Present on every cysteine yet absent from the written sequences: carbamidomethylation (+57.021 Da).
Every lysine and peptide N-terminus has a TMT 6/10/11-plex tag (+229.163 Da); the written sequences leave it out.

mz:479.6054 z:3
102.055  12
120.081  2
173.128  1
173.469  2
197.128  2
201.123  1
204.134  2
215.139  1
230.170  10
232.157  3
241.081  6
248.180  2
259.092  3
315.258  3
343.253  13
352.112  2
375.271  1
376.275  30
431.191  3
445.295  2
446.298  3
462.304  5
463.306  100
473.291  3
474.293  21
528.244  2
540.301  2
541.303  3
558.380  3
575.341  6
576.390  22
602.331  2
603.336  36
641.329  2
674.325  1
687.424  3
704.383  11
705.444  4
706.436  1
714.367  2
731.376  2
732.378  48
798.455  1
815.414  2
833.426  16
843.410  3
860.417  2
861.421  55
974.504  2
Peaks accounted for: y1 +K = 376.275, y2 +S = 463.306, y2++ = 232.157, y3 +L = 576.390, b1 +L = 343.253, b2 +M = 474.293, b3 +E = 603.336, b4 +E = 732.378, b5 +E = 861.421, b6 +L = 974.504, y2-H2O = 445.295, y3-H2O = 558.380, y4-H2O = 687.424, b4-H2O = 714.367, b5-H2O = 843.410, a1 = 315.258, a2 = 446.298, a3 = 575.341, a4 = 704.383, a5 = 833.426, LS-CO internal = 173.128, LS internal = 201.123, EE-H2O internal = 241.081, EE internal = 259.092, Imm-E = 102.055, tag ion = 230.170
Best match: LMEEELSK
Probability correct: 0.99
Precursor error: -3.8 ppm | Cleavages seen: 7 of 7 | Source protein: Putative curved DNA-binding protein (CTHT_0023380, G0S4S7) | Residues whose order the peaks leave open: none

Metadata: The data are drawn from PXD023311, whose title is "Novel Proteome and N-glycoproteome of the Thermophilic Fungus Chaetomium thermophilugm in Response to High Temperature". Source organism: Thermochaetoides thermophila. Experimental condition: strain: CGMCC 3.17990; material: mycelium; medium: CCM medium; time: 3 days growth; temperature: 30, 50 and 55 °C mixed in one TMT set; fraction: 7. Digest: trypsin. Mass spectrometer Q Exactive Plus, fragmentation HCD.